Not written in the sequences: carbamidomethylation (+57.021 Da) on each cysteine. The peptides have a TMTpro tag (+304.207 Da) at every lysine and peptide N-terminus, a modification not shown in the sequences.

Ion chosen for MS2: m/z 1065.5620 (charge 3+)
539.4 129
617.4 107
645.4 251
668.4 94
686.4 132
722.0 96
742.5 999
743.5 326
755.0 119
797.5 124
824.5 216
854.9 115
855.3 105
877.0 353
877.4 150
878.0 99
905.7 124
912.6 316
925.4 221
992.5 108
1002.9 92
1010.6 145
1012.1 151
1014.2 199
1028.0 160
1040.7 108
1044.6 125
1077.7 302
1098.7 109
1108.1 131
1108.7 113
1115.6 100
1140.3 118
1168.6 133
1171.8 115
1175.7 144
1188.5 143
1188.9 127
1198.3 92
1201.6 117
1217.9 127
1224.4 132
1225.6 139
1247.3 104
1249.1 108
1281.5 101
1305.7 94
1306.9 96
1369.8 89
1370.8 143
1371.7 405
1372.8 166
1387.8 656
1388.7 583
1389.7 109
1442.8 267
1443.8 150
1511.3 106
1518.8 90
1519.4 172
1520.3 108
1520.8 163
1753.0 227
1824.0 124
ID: QKPDGVFQEDAPVIHQEMTGGFR (prob. 0.90)
Mods: only the fixed ones
Monoisotopic mass: 3193.6476 Da
Precursor error: +5.2 ppm
Explained intensity: 33%
Precursor neutral mass: 3193.664 Da
Peaks accounted for: {"539.4": "b4++", "617.4": "b6++", "668.4": "y6", "686.4": "y12++", "722.0": "y13++", "755.0": "b8++", "797.5": "y7", "877.0": "b10++", "912.6": "b11++", "925.4": "y8", "1010.6": "b13++", "1077.7": "b4", "1108.1": "y20-H2O++", "1175.7": "y10", "1371.7": "y12", "1372.8": "y12 isotope", "1442.8": "y13", "1443.8": "y13 isotope", "1753.0": "b10", "1824.0": "b11"}

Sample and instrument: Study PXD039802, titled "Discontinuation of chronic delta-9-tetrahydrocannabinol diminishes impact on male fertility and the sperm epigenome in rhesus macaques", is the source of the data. The sample was taken from Macaca mulatta. Experimental condition: run type: fraction series; material: seminal fluid; mixed conditions: pre-THC, moderate THC, heavy THC and post-discontinuation samples plus pooled reference. Peptides were produced with trypsin as the protease. Run on Orbitrap Fusion. The fragment scans are low resolution (about ±0.5 m/z).